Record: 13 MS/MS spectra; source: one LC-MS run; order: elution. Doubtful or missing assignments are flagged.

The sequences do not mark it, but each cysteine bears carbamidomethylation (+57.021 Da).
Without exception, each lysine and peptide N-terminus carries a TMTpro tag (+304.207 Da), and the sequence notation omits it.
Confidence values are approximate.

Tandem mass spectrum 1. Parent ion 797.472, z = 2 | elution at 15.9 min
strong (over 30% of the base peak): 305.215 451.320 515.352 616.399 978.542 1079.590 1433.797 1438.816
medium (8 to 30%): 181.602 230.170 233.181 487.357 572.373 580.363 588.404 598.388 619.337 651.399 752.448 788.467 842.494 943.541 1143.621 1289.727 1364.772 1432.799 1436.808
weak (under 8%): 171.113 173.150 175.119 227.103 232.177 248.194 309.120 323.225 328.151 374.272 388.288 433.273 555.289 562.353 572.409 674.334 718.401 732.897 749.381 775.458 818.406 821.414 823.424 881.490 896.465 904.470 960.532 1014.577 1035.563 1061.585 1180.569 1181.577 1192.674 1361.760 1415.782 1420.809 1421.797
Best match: PITPETAEK (99%)
Ions assigned: 227.103 (PE internal), 305.215 (tag ion), 328.151 (TPE internal), 374.272 (a1), 451.320 (y1), 487.357 (a2), 515.352 (b2), 562.353 (y2-H2O), 580.363 (y2), 588.404 (a3), 598.388 (b3-H2O), 616.399 (b3), 651.399 (y3), 752.448 (y4), 788.467 (precursor-H2O++), 842.494 (b5), 881.490 (y5), 943.541 (b6), 960.532 (y6-H2O), 978.542 (y6), 1014.577 (b7), 1061.585 (y7-H2O), 1079.590 (y7), 1143.621 (b8), 1192.674 (y8)

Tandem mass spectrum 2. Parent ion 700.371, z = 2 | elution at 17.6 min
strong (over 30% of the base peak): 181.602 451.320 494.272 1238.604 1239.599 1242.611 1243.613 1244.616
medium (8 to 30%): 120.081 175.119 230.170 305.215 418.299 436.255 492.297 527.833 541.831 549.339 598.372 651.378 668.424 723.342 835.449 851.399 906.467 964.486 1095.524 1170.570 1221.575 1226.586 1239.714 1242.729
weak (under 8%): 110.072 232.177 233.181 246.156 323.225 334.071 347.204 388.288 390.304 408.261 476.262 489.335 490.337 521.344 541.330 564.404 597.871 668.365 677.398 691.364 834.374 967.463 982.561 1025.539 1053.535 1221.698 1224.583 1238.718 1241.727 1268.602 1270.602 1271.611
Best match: MIQGGDFTAR (99%)
Ions assigned: 120.081 (immonium F), 175.119 (y1), 246.156 (y2), 305.215 (tag ion), 347.204 (y3), 408.261 (a1), 436.255 (b1), 476.262 (y4-H2O), 494.272 (y4), 521.344 (a2), 549.339 (b2), 677.398 (b3), 691.364 (precursor-H2O++), 723.342 (y7), 834.374 (y8-NH3), 851.399 (y8), 906.467 (b6), 964.486 (y9), 1025.539 (a7), 1053.535 (b7)

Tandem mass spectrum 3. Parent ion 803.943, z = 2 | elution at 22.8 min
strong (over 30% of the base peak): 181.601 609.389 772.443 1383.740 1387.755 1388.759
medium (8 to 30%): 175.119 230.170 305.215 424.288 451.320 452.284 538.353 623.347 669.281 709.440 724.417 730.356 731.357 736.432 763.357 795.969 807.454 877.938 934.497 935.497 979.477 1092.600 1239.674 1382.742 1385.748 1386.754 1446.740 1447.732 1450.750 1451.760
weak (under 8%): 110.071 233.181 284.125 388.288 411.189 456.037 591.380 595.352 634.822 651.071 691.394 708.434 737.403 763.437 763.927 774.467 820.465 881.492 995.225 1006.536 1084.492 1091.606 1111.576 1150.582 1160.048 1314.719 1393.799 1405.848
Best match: FGNLM[+15.9949]DASK (99%)
Ions assigned: 305.215 (tag ion), 424.288 (a1), 451.320 (y1), 452.284 (b1), 538.353 (y2), 591.380 (y3-H2O), 595.352 (a3), 609.389 (y3), 623.347 (b3), 708.434 (a4), 724.417 (y4), 736.432 (b4), 807.454 (y5-CH4SO), 934.497 (b6-CH4SO), 1091.606 (y8-CH4SO)

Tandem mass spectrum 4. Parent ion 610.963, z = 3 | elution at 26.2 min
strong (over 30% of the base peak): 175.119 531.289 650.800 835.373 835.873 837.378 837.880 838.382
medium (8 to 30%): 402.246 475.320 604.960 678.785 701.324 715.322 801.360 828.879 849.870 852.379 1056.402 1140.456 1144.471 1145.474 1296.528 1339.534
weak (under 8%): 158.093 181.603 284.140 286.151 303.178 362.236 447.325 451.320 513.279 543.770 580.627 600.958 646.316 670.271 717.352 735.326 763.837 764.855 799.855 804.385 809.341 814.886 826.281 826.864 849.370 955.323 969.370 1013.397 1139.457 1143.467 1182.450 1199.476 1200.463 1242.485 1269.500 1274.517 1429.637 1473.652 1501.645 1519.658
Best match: no reliable match

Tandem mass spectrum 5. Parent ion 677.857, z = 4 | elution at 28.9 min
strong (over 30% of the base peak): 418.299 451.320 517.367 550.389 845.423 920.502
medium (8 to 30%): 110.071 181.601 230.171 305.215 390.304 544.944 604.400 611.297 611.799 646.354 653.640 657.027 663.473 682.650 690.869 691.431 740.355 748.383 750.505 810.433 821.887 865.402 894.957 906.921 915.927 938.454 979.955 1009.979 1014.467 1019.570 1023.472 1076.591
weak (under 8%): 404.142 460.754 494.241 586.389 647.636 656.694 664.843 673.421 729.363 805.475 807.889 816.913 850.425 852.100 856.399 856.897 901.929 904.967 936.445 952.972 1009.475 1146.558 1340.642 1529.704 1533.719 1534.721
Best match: IVSSNDVGHDEYSTQSLVK with a sodium ion in place of a proton (+21.982 Da); the site is not settled (90%)
Ions assigned: 110.071 (immonium H), 305.215 (tag ion), 390.304 (a1), 404.142 (SSND internal), 418.299 (b1), 451.320 (y1), 517.367 (b2), 544.944 (y11+++), 550.389 (y2), 586.389 (b3-H2O), 604.400 (b3), 663.473 (y3), 664.843 (b10++), 673.421 (b4-H2O), 690.869 (y9++), 691.431 (b4), 740.355 (b11++), 748.383 (y10++), 750.505 (y4), 805.475 (b5), 816.913 (y11++), 821.887 (b12++), 845.423 (y12++), 856.399 (b13-H2O++), 856.897 (b13-NH3++), 865.402 (b13++), 894.957 (y13++), 906.921 (b14-H2O++), 915.927 (b14++), 920.502 (b6), 979.955 (b15++), 1014.467 (b16-H2O++), 1019.570 (b7), 1023.472 (b16++), 1076.591 (b8)

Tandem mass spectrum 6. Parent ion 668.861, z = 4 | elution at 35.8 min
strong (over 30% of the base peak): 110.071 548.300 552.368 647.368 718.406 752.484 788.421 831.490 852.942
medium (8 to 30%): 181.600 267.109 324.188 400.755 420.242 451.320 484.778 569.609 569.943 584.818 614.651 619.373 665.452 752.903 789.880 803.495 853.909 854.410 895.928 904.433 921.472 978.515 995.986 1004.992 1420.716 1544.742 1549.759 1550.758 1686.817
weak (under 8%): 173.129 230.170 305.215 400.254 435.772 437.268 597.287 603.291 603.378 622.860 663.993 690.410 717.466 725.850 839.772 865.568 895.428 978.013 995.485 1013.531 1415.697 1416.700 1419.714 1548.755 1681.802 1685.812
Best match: DQVAIHEAMEQQTISITK + a sodium ion in place of a proton (+21.982 Da) (site open) (90%)
Ions assigned: 110.071 (immonium H), 267.109 (HE internal), 305.215 (tag ion), 420.242 (b1), 451.320 (y1), 484.778 (b6++), 548.300 (b2), 552.368 (y2), 584.818 (b8++), 614.651 (y13+++), 619.373 (a3), 647.368 (b3), 665.452 (y3), 690.410 (a4), 718.406 (b4), 725.850 (b10++), 752.484 (y4), 752.903 (y10++), 788.421 (y11++), 789.880 (b11++), 803.495 (a5), 831.490 (b5), 852.942 (y12++), 853.909 (b12++), 854.410 (b12++ 13C), 865.568 (y5), 895.428 (b13-H2O++), 895.928 (b13-NH3++), 904.433 (b13++), 921.472 (y13++), 978.013 (y14++), 978.515 (y14++ 13C), 995.485 (b15-H2O++), 995.986 (b15-NH3++), 1013.531 (y15++)

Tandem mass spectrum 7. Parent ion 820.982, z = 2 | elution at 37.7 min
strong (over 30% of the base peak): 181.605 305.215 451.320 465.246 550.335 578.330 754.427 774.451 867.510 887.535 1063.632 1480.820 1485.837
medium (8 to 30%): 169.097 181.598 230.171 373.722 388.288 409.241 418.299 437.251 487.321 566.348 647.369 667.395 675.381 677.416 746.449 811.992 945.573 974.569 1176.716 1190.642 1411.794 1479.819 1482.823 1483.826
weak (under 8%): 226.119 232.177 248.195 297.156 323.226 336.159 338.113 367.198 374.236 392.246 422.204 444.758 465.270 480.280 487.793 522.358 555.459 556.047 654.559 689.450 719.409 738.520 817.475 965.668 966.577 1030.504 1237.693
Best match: CLPVLSTDK (99%)
Ions assigned: 305.215 (tag ion), 437.251 (a1), 451.320 (y1), 465.246 (b1), 550.335 (a2), 566.348 (y2), 578.330 (b2), 667.395 (y3), 675.381 (b3), 754.427 (y4), 774.451 (b4), 867.510 (y5), 887.535 (b5), 966.577 (y6), 974.569 (b6), 1063.632 (y7), 1176.716 (y8), 1190.642 (b8)

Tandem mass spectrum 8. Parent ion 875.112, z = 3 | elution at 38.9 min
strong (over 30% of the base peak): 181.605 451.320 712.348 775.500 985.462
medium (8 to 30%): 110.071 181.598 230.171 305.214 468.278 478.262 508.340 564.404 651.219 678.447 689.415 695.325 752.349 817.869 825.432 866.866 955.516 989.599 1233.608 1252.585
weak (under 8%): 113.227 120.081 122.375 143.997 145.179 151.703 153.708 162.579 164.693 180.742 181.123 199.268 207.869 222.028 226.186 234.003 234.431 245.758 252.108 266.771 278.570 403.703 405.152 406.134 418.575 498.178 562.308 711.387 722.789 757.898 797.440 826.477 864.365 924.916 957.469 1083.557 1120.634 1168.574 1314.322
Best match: YEDICPST[-18.0106]HNMDVPNIK (50%); YEDICPS[-18.0106]THNMDVPNIK (35%)
The fragments leave the site open.
Ions assigned (first sequence): 110.071 (immonium H), 252.108 (HN internal), 305.214 (tag ion), 451.320 (y1), 468.278 (b1), 498.178 (HNMD internal), 564.404 (y2), 678.447 (y3), 695.325 (b9++), 712.348 (b3), 752.349 (b10++), 775.500 (y4), 797.440 (a4), 817.869 (b11++), 825.432 (b4), 866.866 (b12-NH3++), 924.916 (b13++), 957.469 (a5), 985.462 (b5), 989.599 (y6), 1120.634 (y7), 1252.585 (b8)

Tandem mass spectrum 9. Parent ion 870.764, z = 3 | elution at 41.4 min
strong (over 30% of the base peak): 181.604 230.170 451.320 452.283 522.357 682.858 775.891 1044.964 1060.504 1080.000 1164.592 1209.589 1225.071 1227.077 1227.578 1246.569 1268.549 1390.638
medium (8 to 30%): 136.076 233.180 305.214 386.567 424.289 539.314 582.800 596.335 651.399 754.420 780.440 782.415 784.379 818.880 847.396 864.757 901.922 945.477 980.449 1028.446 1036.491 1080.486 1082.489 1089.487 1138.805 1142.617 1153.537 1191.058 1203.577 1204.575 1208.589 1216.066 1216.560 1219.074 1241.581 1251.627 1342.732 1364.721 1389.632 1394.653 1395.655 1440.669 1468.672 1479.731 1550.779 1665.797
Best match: unidentified

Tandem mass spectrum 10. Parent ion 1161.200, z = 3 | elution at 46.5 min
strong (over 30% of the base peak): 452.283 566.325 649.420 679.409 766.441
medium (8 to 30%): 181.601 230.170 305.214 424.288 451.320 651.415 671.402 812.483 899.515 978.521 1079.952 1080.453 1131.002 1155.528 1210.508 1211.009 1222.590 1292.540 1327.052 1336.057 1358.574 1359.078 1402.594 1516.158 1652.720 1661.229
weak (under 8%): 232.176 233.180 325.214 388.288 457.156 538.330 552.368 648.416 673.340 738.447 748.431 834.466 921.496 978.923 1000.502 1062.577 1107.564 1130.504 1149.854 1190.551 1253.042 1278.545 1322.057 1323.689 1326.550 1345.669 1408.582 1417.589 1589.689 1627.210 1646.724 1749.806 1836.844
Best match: FNISPDEDSSSYSSNSDFNYSYPTK and a sodium ion in place of a proton (+21.982 Da), position not fixed by the fragments (90%)
Ions assigned: 305.214 (tag ion), 325.214 (y3++), 424.288 (a1), 451.320 (y1), 452.283 (b1), 457.156 (PDED internal), 538.330 (a2), 552.368 (y2), 566.325 (b2), 649.420 (y3), 651.415 (a3), 679.409 (b3), 738.447 (a4), 748.431 (b4-H2O), 766.441 (b4), 812.483 (y4), 899.515 (y5), 978.521 (b6), 1062.577 (y6), 1107.564 (b7), 1130.504 (y17++), 1131.002 (y17++ 13C), 1155.528 (precursor-NH3+++), 1222.590 (b8), 1323.689 (y8), 1358.574 (y21++), 1359.078 (y21++ 13C)

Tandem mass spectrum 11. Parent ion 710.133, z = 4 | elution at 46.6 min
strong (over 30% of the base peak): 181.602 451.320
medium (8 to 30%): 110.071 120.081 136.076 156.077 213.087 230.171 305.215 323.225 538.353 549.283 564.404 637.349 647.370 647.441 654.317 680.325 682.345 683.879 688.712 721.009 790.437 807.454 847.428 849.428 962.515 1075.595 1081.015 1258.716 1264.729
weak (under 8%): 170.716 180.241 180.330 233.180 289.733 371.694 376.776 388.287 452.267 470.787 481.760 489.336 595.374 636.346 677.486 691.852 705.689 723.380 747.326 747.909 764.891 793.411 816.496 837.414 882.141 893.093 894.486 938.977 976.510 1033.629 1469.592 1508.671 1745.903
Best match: GSTSPDLLMHQGPPDTAEIIK plus a sodium ion in place of a proton (+21.982 Da), site not determined (90%)
Ions assigned: 110.071 (immonium H), 305.215 (tag ion), 451.320 (y1), 564.404 (y2), 637.349 (b4), 677.486 (y3), 683.879 (y10++), 747.909 (y11++), 764.891 (b12++), 849.428 (b6), 962.515 (b7), 1075.595 (b8), 1081.015 (b18++)

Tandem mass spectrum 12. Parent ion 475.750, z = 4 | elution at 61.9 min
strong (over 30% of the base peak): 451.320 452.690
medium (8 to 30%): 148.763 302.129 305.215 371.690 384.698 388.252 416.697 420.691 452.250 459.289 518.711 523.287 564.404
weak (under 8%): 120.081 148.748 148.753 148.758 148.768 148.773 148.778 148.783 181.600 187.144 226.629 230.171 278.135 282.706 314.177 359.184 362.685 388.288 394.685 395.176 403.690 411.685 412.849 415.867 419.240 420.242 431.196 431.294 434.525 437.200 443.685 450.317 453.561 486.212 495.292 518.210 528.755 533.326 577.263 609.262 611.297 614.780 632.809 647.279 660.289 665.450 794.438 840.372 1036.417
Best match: M[+15.9949]ALDDMISTLK with a calcium ion in place of two protons (+37.947 Da) (unlocalised) (90%)
Ions assigned: 282.706 (y2++), 305.215 (tag ion), 451.320 (y1), 452.250 (b1), 459.289 (b2-CH4SO), 495.292 (a2), 523.287 (b2), 564.404 (y2), 632.809 (y8++), 665.450 (y3), 840.372 (b5-CH4SO)

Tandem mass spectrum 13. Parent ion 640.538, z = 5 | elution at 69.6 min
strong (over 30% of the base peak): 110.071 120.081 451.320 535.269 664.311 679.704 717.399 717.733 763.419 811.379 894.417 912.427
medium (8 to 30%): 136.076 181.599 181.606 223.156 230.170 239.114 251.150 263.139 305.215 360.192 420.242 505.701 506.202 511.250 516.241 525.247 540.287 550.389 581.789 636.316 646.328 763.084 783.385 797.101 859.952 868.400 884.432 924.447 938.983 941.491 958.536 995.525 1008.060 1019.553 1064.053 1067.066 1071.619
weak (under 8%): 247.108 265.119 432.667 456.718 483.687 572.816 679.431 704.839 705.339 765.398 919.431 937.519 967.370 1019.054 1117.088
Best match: DDEFTHLYTLIVRPDNTYEVK with a sodium ion in place of a proton (+21.982 Da); the site is not settled (90%)
Ions assigned: 110.071 (immonium H), 120.081 (immonium F), 136.076 (immonium Y), 223.156 (HL-CO internal), 239.114 (TH internal), 247.108 (YT-H2O internal), 251.150 (HL internal), 265.119 (YT internal), 305.215 (tag ion), 420.242 (b1), 451.320 (y1), 516.241 (b6-H2O++), 525.247 (b6++), 535.269 (b2), 540.287 (y6++), 550.389 (y2), 581.789 (b7++), 636.316 (a3), 646.328 (y8++), 664.311 (b3), 679.704 (y14+++), 704.839 (b9-H2O++), 705.339 (b9-H2O++ 13C), 717.399 (y15+++), 717.733 (y15+++ 13C), 763.084 (y16+++), 763.419 (y16+++ 13C), 765.398 (y10-NH3++), 783.385 (a4), 811.379 (b4), 884.432 (a5), 894.417 (b5-H2O), 912.427 (b5), 937.519 (y13++), 1019.054 (y14++), 1019.553 (y14++ 13C)

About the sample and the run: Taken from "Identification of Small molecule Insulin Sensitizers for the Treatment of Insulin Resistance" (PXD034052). Derived from Mus musculus. Recorded for this sample: multiplex: pooled TMTpro-16plex channels of mixed experimental conditions. For digestion, trypsin was used. Spectra were acquired by HCD fragmentation; the instrument was Orbitrap Eclipse.